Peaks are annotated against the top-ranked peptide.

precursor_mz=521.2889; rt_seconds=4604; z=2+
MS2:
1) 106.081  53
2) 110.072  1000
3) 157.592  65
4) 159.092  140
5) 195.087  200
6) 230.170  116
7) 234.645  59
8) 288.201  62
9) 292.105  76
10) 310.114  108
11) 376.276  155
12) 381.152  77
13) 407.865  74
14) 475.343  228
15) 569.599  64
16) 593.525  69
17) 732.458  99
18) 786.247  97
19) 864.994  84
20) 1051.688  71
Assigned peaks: 110.072: imm. H, 159.092: imm. W, 195.087: b2, 230.170: tag ion, 292.105: b3-H2O, 310.114: b3, 376.276: y1, 381.152: b4, 475.343: y2, 732.458: y4
First choice: HGDAWVK[+229.1629]
Probability correct: 0.99
Other candidates: none
Modified residues: a TMT 6/10/11-plex tag on K7
Calculated mass: 1040.5606 Da
Bonds covered: 5 of 6
Protein's organism: Oryctolagus cuniculus
Precursor neutral mass: 1040.563 Da
Order taken from the database: H1-G2

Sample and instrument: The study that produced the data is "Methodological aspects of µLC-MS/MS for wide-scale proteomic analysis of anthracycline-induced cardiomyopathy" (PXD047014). Organism(s): Oryctolagus cuniculus. The protease used was trypsin. Which instrument and fragmentation? Q Exactive and HCD.